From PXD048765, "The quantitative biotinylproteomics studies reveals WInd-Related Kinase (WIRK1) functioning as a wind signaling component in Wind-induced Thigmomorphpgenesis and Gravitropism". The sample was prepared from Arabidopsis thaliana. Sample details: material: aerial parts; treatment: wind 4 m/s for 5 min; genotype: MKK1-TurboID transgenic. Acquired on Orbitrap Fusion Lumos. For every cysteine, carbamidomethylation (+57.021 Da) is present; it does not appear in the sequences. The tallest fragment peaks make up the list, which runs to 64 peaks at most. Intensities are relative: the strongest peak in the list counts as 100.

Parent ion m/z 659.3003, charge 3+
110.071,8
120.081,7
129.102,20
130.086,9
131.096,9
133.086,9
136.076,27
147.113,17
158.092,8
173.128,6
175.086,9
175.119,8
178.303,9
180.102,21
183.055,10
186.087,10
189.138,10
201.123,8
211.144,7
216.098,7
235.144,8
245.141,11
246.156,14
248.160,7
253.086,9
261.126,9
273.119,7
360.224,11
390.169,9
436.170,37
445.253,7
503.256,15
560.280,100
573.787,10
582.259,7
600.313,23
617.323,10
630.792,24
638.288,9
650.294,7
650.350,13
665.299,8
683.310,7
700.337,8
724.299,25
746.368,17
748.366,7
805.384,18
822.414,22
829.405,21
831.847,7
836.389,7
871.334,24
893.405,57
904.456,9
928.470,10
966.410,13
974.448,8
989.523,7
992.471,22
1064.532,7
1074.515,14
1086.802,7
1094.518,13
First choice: LM(ox)EYGNM(ox)LVM(ox)EQENVK
Reliability: 0.99
Formula: C82H134N20O30S3
Calculated mass: 1974.8737 Da
Error: +2.7 ppm
Matched intensity: 33%
Observed mass: 1974.879 Da
Stretches of unproven order: L1-M2, Y4-N6, Q12-E13, N14-V15
Peak assignments:
110.071,8 = unassigned
120.081,7 = unassigned
129.102,20 = y1-H2O
130.086,9 = y1-NH3
131.096,9 = unassigned
133.086,9 = unassigned
136.076,27 = Y immonium
147.113,17 = y1
158.092,8 = unassigned
173.128,6 = unassigned
175.086,9 = unassigned
175.119,8 = unassigned
178.303,9 = unassigned
180.102,21 = unassigned
183.055,10 = unassigned
186.087,10 = unassigned
189.138,10 = unassigned
201.123,8 = unassigned
211.144,7 = unassigned
216.098,7 = unassigned
235.144,8 = unassigned
245.141,11 = unassigned
246.156,14 = unassigned
248.160,7 = unassigned
253.086,9 = unassigned
261.126,9 = b2
273.119,7 = unassigned
360.224,11 = y3
390.169,9 = b3
436.170,37 = unassigned
445.253,7 = unassigned
503.256,15 = unassigned
560.280,100 = unassigned
573.787,10 = unassigned
582.259,7 = unassigned
600.313,23 = unassigned
617.323,10 = y5
630.792,24 = unassigned
638.288,9 = unassigned
650.294,7 = unassigned
650.350,13 = unassigned
665.299,8 = unassigned
683.310,7 = unassigned
700.337,8 = unassigned
724.299,25 = b6
746.368,17 = y6
748.366,7 = unassigned
805.384,18 = unassigned
822.414,22 = unassigned
829.405,21 = y7-CH4SO
831.847,7 = unassigned
836.389,7 = unassigned
871.334,24 = b7
893.405,57 = y7
904.456,9 = unassigned
928.470,10 = y8-CH4SO
966.410,13 = b8-H2O
974.448,8 = unassigned
989.523,7 = unassigned
992.471,22 = y8
1064.532,7 = unassigned
1074.515,14 = unassigned
1086.802,7 = unassigned
1094.518,13 = unassigned